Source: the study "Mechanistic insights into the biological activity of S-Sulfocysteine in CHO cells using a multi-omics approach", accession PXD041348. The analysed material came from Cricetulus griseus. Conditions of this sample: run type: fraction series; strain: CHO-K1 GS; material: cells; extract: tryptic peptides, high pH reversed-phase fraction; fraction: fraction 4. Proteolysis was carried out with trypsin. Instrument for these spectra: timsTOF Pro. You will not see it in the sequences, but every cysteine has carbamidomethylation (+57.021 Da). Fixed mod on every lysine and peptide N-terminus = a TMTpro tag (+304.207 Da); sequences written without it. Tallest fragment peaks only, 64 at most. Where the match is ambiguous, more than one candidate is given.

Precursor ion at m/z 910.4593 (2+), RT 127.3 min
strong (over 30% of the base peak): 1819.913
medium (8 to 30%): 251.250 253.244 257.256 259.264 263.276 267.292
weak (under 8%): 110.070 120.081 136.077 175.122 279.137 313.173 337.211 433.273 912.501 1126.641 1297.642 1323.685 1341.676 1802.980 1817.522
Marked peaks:
* 175.122 = y1
* 433.273 = b1
* 1819.913 = prec
* 120.081 = immonium F
* 136.077 = immonium Y
Peptide: QAMFNYFQVPDR
Match confidence: toss-up, 60%
Close rivals: n/a